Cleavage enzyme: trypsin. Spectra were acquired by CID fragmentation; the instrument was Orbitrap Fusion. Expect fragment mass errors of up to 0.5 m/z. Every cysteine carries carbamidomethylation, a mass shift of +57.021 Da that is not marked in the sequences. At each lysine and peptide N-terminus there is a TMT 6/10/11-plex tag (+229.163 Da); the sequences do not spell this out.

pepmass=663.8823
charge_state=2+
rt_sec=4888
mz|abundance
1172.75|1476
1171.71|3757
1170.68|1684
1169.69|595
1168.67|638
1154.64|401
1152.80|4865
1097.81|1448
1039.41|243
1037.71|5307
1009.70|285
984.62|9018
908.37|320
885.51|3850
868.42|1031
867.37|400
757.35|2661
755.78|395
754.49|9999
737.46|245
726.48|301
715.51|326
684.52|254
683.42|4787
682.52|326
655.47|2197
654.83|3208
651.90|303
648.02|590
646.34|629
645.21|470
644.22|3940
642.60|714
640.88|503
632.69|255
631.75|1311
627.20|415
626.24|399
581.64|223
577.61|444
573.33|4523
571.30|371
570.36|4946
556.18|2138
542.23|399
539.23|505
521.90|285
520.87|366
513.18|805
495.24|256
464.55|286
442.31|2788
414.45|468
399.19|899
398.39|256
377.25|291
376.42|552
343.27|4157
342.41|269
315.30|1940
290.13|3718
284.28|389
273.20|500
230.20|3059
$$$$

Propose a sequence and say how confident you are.
IVQIAPGEDR (confident)

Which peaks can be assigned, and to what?
b5 754.49
y9 984.62
b8 1037.71
b3 570.36
b4 683.42
y5 573.33
b1 343.27
y6 644.22
y8 885.51
y2 290.13
parent-H2O++ 654.83
b2 442.31
y7 757.35
y5-NH3 556.18
a1 315.30
y8-NH3 868.42
y2-NH3 273.20
y6 isotope 645.21
a2 414.45
y6-NH3 627.20
y8-H2O 867.37
y6-H2O 626.24
b3 isotope 571.30
a5 726.48
a8 1009.70
b4 isotope 684.52
b5-NH3 737.46